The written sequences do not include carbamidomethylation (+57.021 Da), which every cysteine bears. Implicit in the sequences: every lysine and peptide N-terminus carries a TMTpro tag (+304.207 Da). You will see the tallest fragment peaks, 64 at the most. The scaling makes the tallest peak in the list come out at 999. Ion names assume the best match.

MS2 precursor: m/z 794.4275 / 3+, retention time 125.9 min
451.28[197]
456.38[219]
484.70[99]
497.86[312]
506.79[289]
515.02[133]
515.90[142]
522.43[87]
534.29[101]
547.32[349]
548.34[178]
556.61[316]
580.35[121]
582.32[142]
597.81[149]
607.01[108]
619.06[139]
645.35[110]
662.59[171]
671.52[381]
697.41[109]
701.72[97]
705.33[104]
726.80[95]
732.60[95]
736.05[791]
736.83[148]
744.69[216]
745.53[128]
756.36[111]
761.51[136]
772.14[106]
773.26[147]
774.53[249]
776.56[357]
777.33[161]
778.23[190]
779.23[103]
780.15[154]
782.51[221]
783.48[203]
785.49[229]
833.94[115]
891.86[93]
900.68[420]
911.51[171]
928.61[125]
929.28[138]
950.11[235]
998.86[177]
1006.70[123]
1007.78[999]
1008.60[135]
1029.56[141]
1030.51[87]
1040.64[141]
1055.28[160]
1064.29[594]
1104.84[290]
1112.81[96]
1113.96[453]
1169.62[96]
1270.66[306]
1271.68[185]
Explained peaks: 582.32 (y5), 697.41 (y6), 1040.64 (y9), 1169.62 (y10), 1270.66 (y11), 645.35 (b3), 774.53 (b4), 506.79 (b6^2), 556.61 (b7^2), 671.52 (b9^2), 900.68 (b13^2), 950.11 (b14^2), 1007.78 (b15^2), 1064.29 (b16^2), 1113.96 (b17^2), 756.36 (b4-H2O), 456.38 (b5^2 or y8^2), 736.05 (y13^2 or b10^2), 911.51 (y8 or b5), 1271.68 (y11 isotope)
Sequences that fit:
1. LQVEHTVTEEITDVDLVH, probability 99%
Modifications: only the fixed ones
Theoretical neutral mass: 2380.2447 Da
Precursor error: +6.7 ppm
Bonds covered: 12 of 17
Measured neutral mass: 2380.261 Da
Peptide ends: one end was not made by the enzyme
Order not fixed by the main ion series: L1-V3, H5-T6, E10-T12

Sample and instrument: The specimen is from Homo sapiens. Experimental condition: strain: HEK293A; material: cells; extract: streptavidin pulldown of biotinylated proteins; multiplexed conditions: Galphaq(Q209L)-TurboID, Galphaq(wild type)-TurboID, TurboID-CaaX control. The peptides result from digestion with trypsin. Mass spectrometer Orbitrap Fusion, fragmentation CID. Fragment m/z values are accurate only to about 0.5.